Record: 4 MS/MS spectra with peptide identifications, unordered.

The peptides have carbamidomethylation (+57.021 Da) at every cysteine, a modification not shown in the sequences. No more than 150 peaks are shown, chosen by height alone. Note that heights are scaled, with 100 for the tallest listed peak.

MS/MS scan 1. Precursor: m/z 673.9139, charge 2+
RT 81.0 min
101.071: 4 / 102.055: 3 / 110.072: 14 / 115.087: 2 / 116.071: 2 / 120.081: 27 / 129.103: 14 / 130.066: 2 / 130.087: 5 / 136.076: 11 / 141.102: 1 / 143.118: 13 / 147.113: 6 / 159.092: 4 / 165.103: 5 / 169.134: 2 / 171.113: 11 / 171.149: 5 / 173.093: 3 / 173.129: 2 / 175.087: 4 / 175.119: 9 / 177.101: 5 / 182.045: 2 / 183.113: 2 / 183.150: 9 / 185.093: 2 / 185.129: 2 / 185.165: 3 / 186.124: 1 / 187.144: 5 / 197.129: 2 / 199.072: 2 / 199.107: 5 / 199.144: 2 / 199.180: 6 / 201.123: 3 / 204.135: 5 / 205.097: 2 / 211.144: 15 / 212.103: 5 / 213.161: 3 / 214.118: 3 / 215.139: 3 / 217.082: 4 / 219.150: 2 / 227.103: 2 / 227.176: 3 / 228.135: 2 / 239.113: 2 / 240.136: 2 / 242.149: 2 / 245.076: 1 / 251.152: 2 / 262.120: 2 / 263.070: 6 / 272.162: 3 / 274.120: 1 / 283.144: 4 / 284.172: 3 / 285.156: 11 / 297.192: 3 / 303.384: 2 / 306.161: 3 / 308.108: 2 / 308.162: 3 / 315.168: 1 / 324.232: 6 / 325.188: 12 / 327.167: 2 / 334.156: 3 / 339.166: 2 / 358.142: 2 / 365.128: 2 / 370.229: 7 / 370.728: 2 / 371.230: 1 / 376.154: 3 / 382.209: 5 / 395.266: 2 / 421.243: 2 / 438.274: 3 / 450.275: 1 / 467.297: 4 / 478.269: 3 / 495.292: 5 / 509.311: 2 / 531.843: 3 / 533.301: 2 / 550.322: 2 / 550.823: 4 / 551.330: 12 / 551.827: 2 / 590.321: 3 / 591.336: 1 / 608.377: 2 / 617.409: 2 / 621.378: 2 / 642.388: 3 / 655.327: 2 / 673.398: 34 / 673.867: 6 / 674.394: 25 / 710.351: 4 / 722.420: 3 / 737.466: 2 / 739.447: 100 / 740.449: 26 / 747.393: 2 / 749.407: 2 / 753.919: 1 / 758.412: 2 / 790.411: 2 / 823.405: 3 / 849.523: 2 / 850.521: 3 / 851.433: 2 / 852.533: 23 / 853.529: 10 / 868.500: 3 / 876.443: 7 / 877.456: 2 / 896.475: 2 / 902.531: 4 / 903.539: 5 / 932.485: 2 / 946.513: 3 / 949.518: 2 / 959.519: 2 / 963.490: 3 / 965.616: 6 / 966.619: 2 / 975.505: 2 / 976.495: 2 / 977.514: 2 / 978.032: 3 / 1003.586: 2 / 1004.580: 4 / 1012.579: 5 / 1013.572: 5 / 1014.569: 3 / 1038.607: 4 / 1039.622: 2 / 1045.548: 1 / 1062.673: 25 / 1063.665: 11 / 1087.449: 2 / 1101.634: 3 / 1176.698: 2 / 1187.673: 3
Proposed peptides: {"AVNPIIPPTGLVR": 0.99}
Formula: C62H107N17O16; Backbone bonds with an ion: 8 of 12; Residues whose order the peaks leave open: A1-V2, P8-T9, G10-V12
Interpreted peaks: 143.118 -> a2+; 171.113 -> b2+; 175.119 -> y1+; 272.162 -> int(TGL); 285.156 -> b3+; 325.188 -> int(NPI); 370.229 -> y7++; 370.728 -> y7++ isotope; 371.230 -> int(TGLV); 382.209 -> b4+; 438.274 -> int(NPII); 467.297 -> a5+; 478.269 -> b5-NH3+; 495.292 -> b5+; 531.843 -> y10++; 608.377 -> b6+; 642.388 -> y6+; 722.420 -> y7-NH3+; 739.447 -> y7+; 740.449 -> y7+ isotope; 852.533 -> y8+; 853.529 -> y8+ isotope; 903.539 -> b9+; 965.616 -> y9+; 966.619 -> y9+ isotope; 1062.673 -> y10+

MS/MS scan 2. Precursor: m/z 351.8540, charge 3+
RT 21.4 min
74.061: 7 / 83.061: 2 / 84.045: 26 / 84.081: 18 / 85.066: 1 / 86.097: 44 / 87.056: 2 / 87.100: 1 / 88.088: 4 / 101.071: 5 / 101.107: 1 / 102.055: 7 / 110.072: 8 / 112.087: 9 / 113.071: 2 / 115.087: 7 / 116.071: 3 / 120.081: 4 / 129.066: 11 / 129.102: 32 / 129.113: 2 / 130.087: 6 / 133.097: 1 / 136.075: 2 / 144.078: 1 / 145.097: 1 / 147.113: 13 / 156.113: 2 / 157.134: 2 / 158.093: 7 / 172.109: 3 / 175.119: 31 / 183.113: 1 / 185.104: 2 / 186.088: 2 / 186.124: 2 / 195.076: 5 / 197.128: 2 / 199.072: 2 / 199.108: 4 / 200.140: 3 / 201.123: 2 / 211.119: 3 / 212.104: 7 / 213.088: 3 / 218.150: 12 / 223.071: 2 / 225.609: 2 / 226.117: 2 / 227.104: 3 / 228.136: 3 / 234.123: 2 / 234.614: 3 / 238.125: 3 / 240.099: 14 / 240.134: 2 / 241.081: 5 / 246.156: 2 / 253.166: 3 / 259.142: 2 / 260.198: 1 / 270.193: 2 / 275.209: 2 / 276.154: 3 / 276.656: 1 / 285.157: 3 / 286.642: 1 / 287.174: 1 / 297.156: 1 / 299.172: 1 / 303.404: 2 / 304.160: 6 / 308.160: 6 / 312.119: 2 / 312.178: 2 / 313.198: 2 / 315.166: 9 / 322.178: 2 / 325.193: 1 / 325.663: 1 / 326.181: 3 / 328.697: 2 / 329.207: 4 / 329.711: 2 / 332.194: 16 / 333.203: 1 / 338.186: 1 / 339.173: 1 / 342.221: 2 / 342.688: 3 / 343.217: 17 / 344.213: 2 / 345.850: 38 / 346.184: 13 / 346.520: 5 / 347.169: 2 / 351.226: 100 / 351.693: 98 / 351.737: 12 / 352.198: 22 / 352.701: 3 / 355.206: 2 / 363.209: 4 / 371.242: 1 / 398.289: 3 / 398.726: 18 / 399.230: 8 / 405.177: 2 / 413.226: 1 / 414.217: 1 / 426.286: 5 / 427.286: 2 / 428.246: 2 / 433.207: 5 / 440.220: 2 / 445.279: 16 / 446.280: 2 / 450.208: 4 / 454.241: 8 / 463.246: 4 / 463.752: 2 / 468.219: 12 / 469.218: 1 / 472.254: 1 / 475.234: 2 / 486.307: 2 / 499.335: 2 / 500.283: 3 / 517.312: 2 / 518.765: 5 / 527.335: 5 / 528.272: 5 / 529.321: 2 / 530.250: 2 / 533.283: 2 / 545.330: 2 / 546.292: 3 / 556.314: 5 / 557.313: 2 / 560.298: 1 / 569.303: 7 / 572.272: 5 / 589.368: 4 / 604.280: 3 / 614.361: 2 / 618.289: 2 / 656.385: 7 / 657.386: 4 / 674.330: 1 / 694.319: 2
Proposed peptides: {"QEARPEPAR": 0.99}
Formula: C43H72N16O15; Backbone bonds with an ion: 8 of 8; Residues whose order the peaks leave open: none
Interpreted peaks: 84.045 -> imm(E-H2O); 101.071 -> a1+; 102.055 -> imm(E); 112.087 -> imm(R-NH3); 129.113 -> imm(R); 158.093 -> y1-NH3+; 172.109 -> y3++; 175.119 -> y1+; 234.123 -> b4-H2O++; 234.614 -> b4-NH3++; 240.099 -> b2-H2O+; 241.081 -> b2-NH3+; 246.156 -> y2+; 276.154 -> y5-H2O++; 276.656 -> y5-H2O++ isotope; 285.157 -> y5++; 312.119 -> b3-NH3+; 326.181 -> y3-NH3+; 345.850 -> precursor-H2O+++; 346.184 -> precursor-H2O+++ isotope; 346.520 -> precursor-H2O+++ 2nd isotope; 347.169 -> b6-H2O++; 363.209 -> y6++; 398.726 -> y7++; 399.230 -> y7++ isotope; 440.220 -> b8++; 454.241 -> y4-H2O+; 463.246 -> y8++; 463.752 -> y8++ isotope; 468.219 -> b4-NH3+; 469.218 -> b4-NH3+ isotope; 472.254 -> y4+; 569.303 -> y5+; 694.319 -> b6-NH3+

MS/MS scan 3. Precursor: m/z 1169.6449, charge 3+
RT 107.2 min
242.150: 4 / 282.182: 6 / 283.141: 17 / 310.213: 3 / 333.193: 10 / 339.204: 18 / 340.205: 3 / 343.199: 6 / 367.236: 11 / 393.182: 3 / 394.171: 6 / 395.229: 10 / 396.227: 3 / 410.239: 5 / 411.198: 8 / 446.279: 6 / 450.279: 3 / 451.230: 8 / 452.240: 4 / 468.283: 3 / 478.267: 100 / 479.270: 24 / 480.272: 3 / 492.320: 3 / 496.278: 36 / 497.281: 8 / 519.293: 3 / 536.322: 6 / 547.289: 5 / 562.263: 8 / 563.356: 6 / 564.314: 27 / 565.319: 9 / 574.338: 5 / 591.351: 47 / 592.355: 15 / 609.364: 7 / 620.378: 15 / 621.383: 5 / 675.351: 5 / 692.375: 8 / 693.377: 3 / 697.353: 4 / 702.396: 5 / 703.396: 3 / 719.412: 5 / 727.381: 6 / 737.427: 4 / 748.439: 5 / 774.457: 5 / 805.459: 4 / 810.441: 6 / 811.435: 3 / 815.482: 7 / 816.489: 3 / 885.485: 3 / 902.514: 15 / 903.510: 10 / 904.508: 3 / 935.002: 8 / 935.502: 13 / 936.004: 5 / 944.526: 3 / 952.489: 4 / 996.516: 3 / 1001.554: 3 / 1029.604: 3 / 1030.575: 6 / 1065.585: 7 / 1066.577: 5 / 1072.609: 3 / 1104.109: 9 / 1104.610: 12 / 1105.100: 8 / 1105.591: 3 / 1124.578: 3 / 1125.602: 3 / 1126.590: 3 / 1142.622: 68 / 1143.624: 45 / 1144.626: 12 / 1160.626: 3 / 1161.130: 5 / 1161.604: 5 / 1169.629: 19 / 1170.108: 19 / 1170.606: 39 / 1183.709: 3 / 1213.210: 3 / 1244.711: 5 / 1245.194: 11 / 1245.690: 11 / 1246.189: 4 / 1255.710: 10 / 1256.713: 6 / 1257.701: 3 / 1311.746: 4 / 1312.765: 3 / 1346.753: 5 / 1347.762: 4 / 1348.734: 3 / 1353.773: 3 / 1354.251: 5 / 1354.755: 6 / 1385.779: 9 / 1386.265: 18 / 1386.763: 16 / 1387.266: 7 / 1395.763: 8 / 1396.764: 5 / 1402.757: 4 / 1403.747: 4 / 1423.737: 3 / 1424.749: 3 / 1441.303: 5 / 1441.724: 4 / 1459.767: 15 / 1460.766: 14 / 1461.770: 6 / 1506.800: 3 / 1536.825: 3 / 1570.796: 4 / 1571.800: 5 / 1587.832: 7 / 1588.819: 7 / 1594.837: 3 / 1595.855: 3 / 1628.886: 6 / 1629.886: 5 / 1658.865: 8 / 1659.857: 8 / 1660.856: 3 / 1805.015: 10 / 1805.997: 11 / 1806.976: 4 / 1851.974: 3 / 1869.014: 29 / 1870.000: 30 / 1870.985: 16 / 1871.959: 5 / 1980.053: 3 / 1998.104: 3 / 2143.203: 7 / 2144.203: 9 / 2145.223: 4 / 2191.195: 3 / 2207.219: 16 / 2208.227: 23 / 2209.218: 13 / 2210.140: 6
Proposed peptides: {"[Gln->pyro-Glu]-QGLLTIQPGQPALPLQPLAQGM[Oxidation]IPTELQQLWK": 0.99}
Formula: C161H260N40O45S; Backbone bonds with an ion: 19 of 31; Residues whose order the peaks leave open: Q1-L4, P8-Q10, P11-L13, P14-Q16, P17-L18, P24-T25, W31-K32
Interpreted peaks: 242.150 -> int(IQ); 282.182 -> int(PAL); 283.141 -> int(QPG); 333.193 -> y2+; 339.204 -> int(IQP); 340.205 -> int(IQP) isotope; 343.199 -> int(TIQ); 367.236 -> a4+; 395.229 -> b4+; 396.227 -> int(IQPG); 410.239 -> int(QPAL); 411.198 -> int(QPGQ); 446.279 -> y3+; 451.230 -> int(PGQPA); 468.283 -> a5+; 478.267 -> b5-H2O+; 479.270 -> b5-H2O+ isotope; 480.272 -> b5-H2O+ 2nd isotope; 492.320 -> int(PALPL); 496.278 -> b5+; 497.281 -> b5+ isotope; 564.314 -> int(PGQPAL); 565.319 -> int(PGQPAL) isotope; 574.338 -> y4+; 591.351 -> b6-H2O+; 592.355 -> b6-H2O+ isotope; 609.364 -> b6+; 620.378 -> int(PALPLQ); 621.383 -> int(PALPLQ) isotope; 697.353 -> int(PTELQQ); 702.396 -> y5+; 703.396 -> y5+ isotope; 719.412 -> b7-H2O+; 737.427 -> b7+; 815.482 -> y6+; 816.489 -> y6+ isotope; 935.002 -> y16++; 935.502 -> y16++ isotope; 936.004 -> y16++ 2nd isotope; 944.526 -> y7+; 1001.554 -> b10-H2O+; 1104.109 -> y19++; 1104.610 -> y19++ isotope; 1125.602 -> y9-NH3+; 1142.622 -> y9+; 1143.624 -> y9+ isotope; 1144.626 -> y9+ 2nd isotope; 1244.711 -> y22++; 1255.710 -> y10+; 1256.713 -> y10+ isotope; 1385.779 -> y25++; 1395.763 -> y12-CH4SO+; 1396.764 -> y12-CH4SO+ isotope; 1402.757 -> y11+; 1459.767 -> y12+; 1460.766 -> y12+ isotope; 1461.770 -> y12+ 2nd isotope; 1570.796 -> y13-NH3+; 1571.800 -> y13-NH3+ isotope; 1587.832 -> y13+; 1658.865 -> y14+; 1659.857 -> y14+ isotope; 1660.856 -> y14+ 2nd isotope; 1805.015 -> y16-CH4SO+; 1851.974 -> y16-NH3+; 1869.014 -> y16+; 1980.053 -> y17-NH3+; 2143.203 -> y19-CH4SO+; 2144.203 -> y19-CH4SO+ isotope; 2145.223 -> y19-CH4SO+ 2nd isotope; 2207.219 -> y19+; 2208.227 -> y19+ isotope; 2209.218 -> y19+ 2nd isotope

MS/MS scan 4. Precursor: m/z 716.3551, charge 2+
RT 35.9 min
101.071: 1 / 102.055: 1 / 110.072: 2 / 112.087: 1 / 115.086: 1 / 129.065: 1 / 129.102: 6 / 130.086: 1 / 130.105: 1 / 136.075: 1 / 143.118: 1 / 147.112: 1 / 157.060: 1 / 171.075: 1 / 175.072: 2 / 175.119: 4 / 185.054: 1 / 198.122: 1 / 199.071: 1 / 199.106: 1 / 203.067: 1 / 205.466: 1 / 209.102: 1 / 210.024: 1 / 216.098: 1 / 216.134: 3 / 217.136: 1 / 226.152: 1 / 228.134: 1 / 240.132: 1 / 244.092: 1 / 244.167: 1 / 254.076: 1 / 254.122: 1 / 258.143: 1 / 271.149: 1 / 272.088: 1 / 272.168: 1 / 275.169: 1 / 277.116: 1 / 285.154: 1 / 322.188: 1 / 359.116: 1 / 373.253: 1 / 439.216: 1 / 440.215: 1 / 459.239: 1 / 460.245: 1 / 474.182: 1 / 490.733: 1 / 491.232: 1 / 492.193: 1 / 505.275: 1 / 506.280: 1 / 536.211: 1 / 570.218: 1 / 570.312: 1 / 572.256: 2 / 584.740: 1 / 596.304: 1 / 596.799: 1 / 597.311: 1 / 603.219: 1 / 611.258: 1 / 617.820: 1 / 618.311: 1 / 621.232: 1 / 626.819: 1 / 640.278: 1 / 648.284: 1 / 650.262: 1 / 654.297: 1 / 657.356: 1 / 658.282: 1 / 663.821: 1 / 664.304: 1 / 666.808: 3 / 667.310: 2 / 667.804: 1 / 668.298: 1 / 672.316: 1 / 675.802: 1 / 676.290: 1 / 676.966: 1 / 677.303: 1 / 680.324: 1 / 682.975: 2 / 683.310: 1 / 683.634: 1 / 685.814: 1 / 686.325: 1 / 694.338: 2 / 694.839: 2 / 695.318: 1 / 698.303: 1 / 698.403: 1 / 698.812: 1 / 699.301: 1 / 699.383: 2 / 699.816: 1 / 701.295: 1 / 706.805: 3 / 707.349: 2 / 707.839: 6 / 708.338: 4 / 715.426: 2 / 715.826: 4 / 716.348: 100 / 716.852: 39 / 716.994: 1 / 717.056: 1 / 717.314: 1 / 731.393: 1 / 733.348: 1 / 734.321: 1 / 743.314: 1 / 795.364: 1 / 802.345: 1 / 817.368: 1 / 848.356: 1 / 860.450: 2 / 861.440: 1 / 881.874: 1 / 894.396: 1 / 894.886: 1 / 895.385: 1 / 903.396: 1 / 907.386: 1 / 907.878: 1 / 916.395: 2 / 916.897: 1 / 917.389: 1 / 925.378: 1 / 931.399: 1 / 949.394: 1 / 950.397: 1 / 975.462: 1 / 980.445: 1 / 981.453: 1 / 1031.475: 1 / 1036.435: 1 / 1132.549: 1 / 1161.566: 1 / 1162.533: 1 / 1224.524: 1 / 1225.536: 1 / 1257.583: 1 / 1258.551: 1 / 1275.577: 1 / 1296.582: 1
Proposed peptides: {"NRWDETPKTER": 0.90}
Formula: C60H94N20O21; Backbone bonds with an ion: 6 of 10; Residues whose order the peaks leave open: N1-R2, P7-E10
Interpreted peaks: 102.055 -> imm(E); 112.087 -> imm(R-NH3); 175.119 -> y1+; 254.122 -> b2-NH3+; 271.149 -> b2+; 439.216 -> b3-H2O+; 572.256 -> b4+; 701.295 -> b5+; 707.349 -> precursor-H2O++; 707.839 -> precursor-NH3++; 708.338 -> precursor-NH3++ isotope; 716.348 -> precursor++; 716.852 -> precursor++ isotope; 731.393 -> y6+; 802.345 -> b6+; 860.450 -> y7+; 975.462 -> y8+; 1161.566 -> y9+; 1257.583 -> b10+

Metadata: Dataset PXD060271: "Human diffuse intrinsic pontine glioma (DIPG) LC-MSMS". The sample under study is from Homo sapiens. Whole cell lysates pulled down with anti-Flag affinity gel; eluates run on SDS-PAGE, Coomassie-stained, all bands excised and in-gel digested; LC-MS/MS on Q Exactive HF; proteins searched against human UniProt at 1% FDR. Sample conditions: material: cells; extract: anti-Flag immunoprecipitation. Digestion was done with trypsin. The peptide ions were fragmented by HCD; the mass spectrometer was Q Exactive HF.